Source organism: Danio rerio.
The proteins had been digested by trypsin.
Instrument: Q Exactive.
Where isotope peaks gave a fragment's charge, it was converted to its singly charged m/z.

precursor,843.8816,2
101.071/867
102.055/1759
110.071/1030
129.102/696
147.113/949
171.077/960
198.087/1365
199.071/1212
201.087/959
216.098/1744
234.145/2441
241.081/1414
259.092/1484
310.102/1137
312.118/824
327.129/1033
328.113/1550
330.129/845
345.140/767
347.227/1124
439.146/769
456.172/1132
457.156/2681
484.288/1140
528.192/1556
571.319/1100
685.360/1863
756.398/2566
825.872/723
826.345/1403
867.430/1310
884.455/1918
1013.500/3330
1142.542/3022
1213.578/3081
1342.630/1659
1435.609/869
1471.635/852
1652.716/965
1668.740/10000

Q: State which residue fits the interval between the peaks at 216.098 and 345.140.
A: It works out to 129.042, which fits glutamate (E) (residue mass 129.043).

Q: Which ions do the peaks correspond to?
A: 147.113 = y1 +K; 234.145 = y2 +S; 347.227 = y3 +L; 484.288 = y4 +H; 571.319 = y5 +S; 685.360 = y6 +N; 756.398 = y7 +A; 884.455 = y8 +Q; 1013.500 = y9 +E; 1142.542 = y10 +E; 1213.578 = y11 +A; 1342.630 = y12 +E; 216.098 = b2 +QS; 345.140 = b3 +E; 129.102 = y1-H2O; 867.430 = y8-NH3; 198.087 = b2-H2O; 199.071 = b2-NH3; 327.129 = b3-H2O; 328.113 = b3-NH3; 456.172 = b4-H2O; 457.156 = b4-NH3; 528.192 = b5-NH3; 1435.609 = b13-H2O; 101.071 = a1; 201.087 = int EA; 241.081 = int EE-H2O; 259.092 = int EE; 312.118 = int EEA-H2O; 330.129 = int EEA; 102.055 = immonium E; 110.071 = immonium H

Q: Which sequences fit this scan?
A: QSEEAEEQANSHLSK (secure)